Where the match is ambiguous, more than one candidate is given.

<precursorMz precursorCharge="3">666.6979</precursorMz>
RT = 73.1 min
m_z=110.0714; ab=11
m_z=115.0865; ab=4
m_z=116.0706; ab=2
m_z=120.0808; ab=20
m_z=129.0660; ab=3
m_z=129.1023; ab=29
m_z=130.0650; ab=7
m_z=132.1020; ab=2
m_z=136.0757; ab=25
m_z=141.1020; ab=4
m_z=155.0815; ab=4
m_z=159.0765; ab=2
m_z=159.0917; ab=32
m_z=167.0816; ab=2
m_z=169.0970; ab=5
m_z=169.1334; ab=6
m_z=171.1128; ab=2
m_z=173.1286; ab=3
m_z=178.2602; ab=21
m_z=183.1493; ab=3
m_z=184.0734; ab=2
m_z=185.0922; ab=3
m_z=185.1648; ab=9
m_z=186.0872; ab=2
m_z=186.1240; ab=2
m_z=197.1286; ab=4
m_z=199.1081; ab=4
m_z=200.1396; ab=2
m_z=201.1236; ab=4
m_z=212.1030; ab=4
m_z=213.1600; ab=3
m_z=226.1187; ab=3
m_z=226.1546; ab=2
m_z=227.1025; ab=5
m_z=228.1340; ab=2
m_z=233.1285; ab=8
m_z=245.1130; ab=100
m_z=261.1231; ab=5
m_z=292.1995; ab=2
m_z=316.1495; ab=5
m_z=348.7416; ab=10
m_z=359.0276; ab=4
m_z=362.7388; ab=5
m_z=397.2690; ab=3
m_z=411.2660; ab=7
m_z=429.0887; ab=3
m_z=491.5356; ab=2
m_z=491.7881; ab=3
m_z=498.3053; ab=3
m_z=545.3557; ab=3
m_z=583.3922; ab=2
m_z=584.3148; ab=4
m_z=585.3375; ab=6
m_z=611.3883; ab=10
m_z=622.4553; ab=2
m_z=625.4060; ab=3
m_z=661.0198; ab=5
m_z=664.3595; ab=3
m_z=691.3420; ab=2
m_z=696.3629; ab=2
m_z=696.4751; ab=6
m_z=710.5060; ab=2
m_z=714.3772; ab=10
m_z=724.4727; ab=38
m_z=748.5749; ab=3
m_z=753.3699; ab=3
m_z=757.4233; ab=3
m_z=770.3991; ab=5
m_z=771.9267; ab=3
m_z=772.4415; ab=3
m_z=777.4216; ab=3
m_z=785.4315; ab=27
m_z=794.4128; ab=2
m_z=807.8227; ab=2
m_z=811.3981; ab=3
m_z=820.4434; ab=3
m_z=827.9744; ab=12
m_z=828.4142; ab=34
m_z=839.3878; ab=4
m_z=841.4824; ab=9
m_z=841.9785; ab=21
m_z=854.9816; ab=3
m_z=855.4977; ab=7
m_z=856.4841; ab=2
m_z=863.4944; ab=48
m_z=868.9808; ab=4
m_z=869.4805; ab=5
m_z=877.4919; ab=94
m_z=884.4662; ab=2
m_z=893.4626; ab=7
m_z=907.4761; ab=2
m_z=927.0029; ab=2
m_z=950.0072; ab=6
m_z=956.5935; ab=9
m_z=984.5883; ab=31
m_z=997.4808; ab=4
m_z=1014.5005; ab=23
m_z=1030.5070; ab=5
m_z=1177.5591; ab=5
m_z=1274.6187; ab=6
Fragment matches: {"245.11": "y2 +PE", "316.15": "y3 +A", "585.34": "y5 +RI", "714.38": "y6 +E", "828.41": "y7 +N", "1014.50": "y8 +W", "1177.56": "y9 +Y", "1274.62": "y10 +P", "893.46": "y14++", "950.01": "y15++ +L", "213.16": "b2 +VL", "498.31": "b4 +ER", "611.39": "b5 +L", "724.47": "b6 +L", "362.74": "b6++", "411.27": "b7++ +P", "984.59": "b8 +Y", "785.43": "b12++", "841.98": "b13++ +I", "877.49": "b14++ +A", "227.10": "y2-H2O", "696.36": "y6-H2O", "811.40": "y7-NH3", "997.48": "y8-NH3", "884.47": "y14-H2O++", "868.98": "b14-NH3++", "185.16": "a2", "583.39": "a5", "696.48": "a6", "956.59": "a8", "661.02": "prec-NH3+++", "141.10": "internal AP-CO", "169.10": "internal AP", "233.13": "internal PY-CO", "261.12": "internal PY", "136.08": "Y immonium", "159.09": "W immonium", "869.48": "b14-NH3++ M+1"}
Match: VLERLLPYWNERIAPE
Confidence: very high
Lower-ranked matches: -
Precursor mass error: -0.8 ppm | Organism: Homo sapiens | Residues whose order the peaks leave open: E3-R4, P15-E16

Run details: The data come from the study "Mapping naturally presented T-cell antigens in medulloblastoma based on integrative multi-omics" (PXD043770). The analysed material came from Homo sapiens. Recorded for this sample: material: brain tumor tissue; clinical group: medulloblastoma; extract: HLA class II immunoprecipitation (Tü39 and L243). The peptides were measured without protease digestion. Instrument: Orbitrap Fusion Lumos (fragmentation by HCD).